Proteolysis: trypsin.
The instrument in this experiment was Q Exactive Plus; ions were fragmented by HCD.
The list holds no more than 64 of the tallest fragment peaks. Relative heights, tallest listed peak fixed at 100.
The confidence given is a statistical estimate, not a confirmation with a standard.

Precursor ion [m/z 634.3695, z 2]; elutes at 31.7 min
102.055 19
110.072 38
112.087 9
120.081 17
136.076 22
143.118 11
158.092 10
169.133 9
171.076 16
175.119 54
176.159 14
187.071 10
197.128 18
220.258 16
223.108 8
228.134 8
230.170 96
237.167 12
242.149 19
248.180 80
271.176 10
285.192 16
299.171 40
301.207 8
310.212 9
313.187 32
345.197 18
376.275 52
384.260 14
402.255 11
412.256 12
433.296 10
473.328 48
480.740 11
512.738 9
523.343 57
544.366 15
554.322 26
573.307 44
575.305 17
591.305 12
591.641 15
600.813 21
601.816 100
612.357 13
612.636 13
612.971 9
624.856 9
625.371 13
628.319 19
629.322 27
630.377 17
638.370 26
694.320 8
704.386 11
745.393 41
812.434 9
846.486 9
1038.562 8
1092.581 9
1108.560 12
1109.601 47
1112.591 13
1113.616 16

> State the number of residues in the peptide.
Peptide length = 7 residues.

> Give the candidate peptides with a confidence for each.
[+229.1629]-LATDDFK[+229.1629]
Posterior probability: 0.90

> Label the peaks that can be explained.
230.170: whole tag
523.343: y2
376.275: y1
745.393: b5
638.370: y3
120.081: imm F
612.357: b4-H2O

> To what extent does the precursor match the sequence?
The calculated m/z comes out at 634.3686, for an error of +1.5 ppm.

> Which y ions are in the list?
y1, y2 and y3.

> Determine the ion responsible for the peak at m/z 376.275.
The signal at m/z 376.275 corresponds to y1, namely the last residue (K), charge 1+.